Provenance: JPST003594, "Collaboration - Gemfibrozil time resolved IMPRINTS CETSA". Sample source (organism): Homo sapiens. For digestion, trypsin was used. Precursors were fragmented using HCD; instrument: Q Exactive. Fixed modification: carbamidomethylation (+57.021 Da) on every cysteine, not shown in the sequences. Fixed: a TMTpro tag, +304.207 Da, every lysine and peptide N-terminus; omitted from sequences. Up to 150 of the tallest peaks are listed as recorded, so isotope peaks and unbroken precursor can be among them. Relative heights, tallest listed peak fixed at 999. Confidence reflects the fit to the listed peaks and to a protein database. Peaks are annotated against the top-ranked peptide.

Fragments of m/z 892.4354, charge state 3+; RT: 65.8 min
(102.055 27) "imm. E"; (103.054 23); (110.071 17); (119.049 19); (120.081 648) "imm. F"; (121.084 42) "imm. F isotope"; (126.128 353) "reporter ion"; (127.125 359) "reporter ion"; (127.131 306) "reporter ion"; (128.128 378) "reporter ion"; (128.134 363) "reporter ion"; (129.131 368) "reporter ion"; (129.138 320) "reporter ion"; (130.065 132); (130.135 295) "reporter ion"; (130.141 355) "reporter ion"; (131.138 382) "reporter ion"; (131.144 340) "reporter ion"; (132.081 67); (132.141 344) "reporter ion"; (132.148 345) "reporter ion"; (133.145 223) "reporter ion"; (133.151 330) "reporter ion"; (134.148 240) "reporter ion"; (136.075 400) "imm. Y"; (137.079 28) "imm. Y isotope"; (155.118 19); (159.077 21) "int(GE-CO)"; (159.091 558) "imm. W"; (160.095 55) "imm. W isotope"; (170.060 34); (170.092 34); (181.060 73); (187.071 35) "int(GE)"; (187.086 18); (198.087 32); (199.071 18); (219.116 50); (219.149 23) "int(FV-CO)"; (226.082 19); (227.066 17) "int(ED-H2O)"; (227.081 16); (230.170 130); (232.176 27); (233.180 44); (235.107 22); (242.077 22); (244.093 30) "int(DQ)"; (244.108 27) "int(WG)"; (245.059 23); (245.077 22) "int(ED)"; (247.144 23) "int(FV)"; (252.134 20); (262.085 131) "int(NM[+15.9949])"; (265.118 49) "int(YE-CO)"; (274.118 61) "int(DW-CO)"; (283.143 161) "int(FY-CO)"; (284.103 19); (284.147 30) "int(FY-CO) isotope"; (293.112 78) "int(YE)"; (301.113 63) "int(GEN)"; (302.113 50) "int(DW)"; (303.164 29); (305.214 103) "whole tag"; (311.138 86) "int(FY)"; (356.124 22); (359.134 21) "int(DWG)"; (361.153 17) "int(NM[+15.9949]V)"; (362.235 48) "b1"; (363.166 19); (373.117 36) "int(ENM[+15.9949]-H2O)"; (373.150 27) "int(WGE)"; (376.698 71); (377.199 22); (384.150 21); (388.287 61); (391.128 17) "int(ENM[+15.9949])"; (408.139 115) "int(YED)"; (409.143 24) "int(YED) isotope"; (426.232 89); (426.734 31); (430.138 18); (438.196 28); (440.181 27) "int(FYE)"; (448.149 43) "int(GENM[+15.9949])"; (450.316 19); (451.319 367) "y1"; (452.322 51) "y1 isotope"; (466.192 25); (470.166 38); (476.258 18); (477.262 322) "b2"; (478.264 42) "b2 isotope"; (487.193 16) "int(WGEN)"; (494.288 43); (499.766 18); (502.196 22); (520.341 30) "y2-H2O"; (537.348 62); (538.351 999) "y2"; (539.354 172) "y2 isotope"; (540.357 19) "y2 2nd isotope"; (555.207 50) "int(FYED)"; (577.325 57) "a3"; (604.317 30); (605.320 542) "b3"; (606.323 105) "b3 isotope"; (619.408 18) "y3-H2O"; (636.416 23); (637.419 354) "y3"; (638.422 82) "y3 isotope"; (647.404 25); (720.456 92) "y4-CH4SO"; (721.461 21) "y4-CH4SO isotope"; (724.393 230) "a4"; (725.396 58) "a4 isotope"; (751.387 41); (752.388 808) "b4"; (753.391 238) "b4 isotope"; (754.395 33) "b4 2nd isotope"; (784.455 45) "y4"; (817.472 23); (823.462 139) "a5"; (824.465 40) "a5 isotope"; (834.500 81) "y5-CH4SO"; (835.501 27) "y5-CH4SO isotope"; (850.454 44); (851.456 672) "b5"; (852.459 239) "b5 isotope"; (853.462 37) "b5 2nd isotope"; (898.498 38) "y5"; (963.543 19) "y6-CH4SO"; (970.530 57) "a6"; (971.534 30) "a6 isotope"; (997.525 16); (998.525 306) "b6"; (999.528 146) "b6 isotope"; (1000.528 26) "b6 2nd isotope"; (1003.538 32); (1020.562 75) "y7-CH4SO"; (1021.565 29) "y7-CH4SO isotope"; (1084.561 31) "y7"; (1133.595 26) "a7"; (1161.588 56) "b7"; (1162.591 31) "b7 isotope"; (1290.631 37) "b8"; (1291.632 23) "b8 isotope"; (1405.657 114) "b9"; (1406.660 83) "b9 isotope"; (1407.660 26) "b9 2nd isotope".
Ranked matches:
1) GDQFVFYEDWGENM[+15.9949]VSK, 0.99
Modified residues: oxidation on M14
Theoretical neutral mass: 2674.2870 Da
Precursor mass error: -1.0 ppm
Share of listed intensity explained: 90%
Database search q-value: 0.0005
Species: Homo sapiens
Order not shown by the fragments: G11-E12